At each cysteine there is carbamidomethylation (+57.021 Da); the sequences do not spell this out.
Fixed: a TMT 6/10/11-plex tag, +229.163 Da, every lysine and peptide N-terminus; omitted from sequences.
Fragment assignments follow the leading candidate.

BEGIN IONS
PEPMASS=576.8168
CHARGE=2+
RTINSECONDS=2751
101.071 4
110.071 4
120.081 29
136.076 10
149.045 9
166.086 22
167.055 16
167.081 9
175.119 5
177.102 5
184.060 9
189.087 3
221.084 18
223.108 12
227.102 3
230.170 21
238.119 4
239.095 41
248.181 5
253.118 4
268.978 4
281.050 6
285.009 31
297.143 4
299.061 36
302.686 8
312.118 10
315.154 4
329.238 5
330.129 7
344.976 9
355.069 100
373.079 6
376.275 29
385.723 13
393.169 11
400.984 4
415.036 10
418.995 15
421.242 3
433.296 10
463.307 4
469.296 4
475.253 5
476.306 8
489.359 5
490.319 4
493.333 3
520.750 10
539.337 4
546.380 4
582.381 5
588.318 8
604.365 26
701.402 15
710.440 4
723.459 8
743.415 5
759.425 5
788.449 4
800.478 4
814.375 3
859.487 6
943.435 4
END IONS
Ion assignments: {"166.086": "y1", "223.108": "y2", "329.238": "b1", "476.306": "b2", "604.365": "b3", "788.449": "b5", "859.487": "b6", "101.071": "imm. Q", "120.081": "imm. F", "230.170": "tag ion"}
Peptide candidates: {"VFQPSAAGF": 0.85}
Error: +1.1 ppm
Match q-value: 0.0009
Precursor neutral mass: 1151.619 Da

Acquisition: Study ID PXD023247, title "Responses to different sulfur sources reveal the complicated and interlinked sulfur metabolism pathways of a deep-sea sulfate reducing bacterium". Organism: Oceanidesulfovibrio marinus. The sample: run type: fraction series; strain: CS1; material: cells. The peptides come from proteins digested with trypsin. Mass spectrometer: Q Exactive Plus. Fragmentation method: HCD.